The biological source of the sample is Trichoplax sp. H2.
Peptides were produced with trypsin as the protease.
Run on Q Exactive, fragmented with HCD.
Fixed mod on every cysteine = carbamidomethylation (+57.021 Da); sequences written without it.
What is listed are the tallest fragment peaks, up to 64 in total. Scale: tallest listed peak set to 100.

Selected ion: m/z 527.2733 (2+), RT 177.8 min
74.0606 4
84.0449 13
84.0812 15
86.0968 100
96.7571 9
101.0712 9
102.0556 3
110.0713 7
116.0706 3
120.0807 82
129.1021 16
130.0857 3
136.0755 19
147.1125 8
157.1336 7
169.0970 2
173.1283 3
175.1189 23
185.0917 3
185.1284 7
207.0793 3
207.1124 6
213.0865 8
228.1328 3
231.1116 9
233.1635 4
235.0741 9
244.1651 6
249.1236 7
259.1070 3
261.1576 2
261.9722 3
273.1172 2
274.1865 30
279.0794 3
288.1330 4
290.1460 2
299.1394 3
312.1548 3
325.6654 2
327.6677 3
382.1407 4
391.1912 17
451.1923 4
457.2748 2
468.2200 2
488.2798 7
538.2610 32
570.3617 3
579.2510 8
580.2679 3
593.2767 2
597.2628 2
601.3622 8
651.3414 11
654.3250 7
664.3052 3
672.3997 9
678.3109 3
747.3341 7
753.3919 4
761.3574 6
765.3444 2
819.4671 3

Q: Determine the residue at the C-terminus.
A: R, arginine.

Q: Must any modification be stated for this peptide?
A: Yes. Modification entry: oxidation on M1.

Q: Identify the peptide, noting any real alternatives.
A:
#1 M[Oxidation]SFAIVDVR, confident, 99%

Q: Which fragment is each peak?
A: y1 175.12, y2 274.19, y4 488.28, y5 601.36, y6 672.40, y7 819.47, b2 235.07, b3 382.14, a2 207.08, internal AI-CO 157.13, internal AI 185.13, imm. L/I 86.10, imm. F 120.08
Apparently also in the isolation window: ETTHQVSFLFTDR/3 at m/z 527.59, with y2 290.15, y3 391.19, y4 538.26, b5 597.26, y5 651.34